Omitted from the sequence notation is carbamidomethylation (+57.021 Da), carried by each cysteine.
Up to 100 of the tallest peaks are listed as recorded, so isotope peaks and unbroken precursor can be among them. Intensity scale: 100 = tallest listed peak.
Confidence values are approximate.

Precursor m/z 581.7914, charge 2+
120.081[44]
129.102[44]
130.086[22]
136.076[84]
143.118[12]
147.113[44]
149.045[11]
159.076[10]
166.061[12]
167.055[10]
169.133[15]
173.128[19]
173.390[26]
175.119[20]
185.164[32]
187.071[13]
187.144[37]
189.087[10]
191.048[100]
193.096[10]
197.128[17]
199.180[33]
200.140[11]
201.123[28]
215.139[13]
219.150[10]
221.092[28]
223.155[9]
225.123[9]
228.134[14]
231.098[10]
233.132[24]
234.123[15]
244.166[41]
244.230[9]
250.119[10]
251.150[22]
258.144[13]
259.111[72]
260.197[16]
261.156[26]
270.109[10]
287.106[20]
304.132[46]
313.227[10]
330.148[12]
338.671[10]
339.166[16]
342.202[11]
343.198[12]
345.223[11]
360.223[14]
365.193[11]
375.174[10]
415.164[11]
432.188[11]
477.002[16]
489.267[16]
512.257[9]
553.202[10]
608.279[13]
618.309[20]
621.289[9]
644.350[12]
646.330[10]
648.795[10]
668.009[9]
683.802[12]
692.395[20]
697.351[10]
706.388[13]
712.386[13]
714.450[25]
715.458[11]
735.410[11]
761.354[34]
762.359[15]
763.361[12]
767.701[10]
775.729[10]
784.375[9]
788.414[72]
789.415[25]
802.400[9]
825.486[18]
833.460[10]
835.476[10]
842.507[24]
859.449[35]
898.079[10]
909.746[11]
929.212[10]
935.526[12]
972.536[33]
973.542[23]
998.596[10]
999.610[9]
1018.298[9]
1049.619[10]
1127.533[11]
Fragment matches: 147.11 [y1], 261.16 [y2], 360.22 [y3], 489.27 [y4], 618.31 [y5], 788.41 [y7], 859.45 [y8], 972.54 [y9], 191.05 [b1], 304.13 [b2], 375.17 [b3], 432.19 [b4], 129.10 [y1-H2O], 130.09 [y1-NH3], 343.20 [y3-NH3], 789.42 [y7 isotope], 973.54 [y9 isotope]
First choice: (carb)-M(ox)LAGLEEVNK
Probability correct: 90%
Mods: carbamylation on the N-terminus and oxidation on M1
Chemical formula: C48H83N13O18S
Calculated mass: 1161.5700 Da
Error: -1.5 ppm
Share of listed intensity explained: 29%
Cleavages seen: 9 of 9
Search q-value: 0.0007
Observed mass: 1161.568 Da
Stretches of unproven order: none

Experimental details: Sample details: organism: human gut microbiota; material: fecal microbes (stool). The protease here was trypsin. Recorded with HCD fragmentation (instrument: Orbitrap Fusion).